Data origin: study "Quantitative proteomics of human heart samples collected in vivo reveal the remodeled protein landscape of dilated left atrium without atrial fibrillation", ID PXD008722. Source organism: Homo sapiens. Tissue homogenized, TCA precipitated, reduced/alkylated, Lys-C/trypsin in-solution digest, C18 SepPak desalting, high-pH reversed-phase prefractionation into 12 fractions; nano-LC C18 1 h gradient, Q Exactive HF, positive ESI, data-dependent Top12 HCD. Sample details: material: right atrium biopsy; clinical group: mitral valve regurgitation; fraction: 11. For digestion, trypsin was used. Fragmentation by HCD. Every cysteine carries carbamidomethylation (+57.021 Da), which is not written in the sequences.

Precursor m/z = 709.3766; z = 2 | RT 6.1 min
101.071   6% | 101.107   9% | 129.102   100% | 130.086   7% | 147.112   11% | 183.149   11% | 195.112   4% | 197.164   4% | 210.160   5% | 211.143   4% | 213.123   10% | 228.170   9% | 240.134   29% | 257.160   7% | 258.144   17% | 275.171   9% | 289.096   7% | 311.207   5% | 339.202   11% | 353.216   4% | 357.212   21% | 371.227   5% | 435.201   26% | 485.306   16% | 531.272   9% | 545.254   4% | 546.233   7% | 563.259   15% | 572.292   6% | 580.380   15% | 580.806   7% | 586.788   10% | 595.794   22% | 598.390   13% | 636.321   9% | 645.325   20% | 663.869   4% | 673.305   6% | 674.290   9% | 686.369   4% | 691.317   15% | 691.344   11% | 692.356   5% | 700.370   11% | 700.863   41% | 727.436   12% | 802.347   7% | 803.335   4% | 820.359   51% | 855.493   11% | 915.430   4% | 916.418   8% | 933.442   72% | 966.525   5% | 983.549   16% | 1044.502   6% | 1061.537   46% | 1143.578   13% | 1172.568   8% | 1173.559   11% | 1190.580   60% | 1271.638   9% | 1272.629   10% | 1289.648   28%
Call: KVEKLEQQCQK - confident
PTMs: only the fixed ones
Chemical formula: C59H104N18O20S
Theoretical neutral mass: 1416.7395 Da
Error: -0.6 ppm
Cleavages seen: 10 of 10
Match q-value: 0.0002
From protein: Exocyst complex component 5 (EXOC5, O00471)
Order taken from the database: none
Ion assignments:
- 147.11: y1
- 275.17: y2
- 435.20: y3
- 563.26: y4
- 691.32: y5
- 820.36: y6
- 933.44: y7
- 1061.54: y8
- 531.27: y8^2+
- 1190.58: y9
- 595.79: y9^2+
- 1289.65: y10
- 645.33: y10^2+
- 228.17: b2
- 357.21: b3
- 485.31: b4
- 598.39: b5
- 727.44: b6
- 855.49: b7
- 983.55: b8
- 1143.58: b9
- 572.29: b9^2+
- 1271.64: b10
- 636.32: b10^2+
- 129.10: y1-18
- 130.09: y1-17
- 257.16: y2-18
- 258.14: y2-17
- 546.23: y4-17
- 674.29: y5-17
- 802.35: y6-18
- 803.34: y6-17
- 915.43: y7-18
- 916.42: y7-17
- 1044.50: y8-17
- 1172.57: y9-18
- 1173.56: y9-17
- 586.79: y9-18^2+
- 1272.63: y10-17
- 210.16: b2-18
- 211.14: b2-17
- 339.20: b3-18
- 580.38: b5-18
- 966.53: b8-17
- 101.11: a1
- 700.37: precursor-18^2+
- 700.86: precursor-17^2+
- 289.10: QC internal
- 353.22: EKL-18 internal
- 371.23: EKL internal
- 101.07: imm(Q)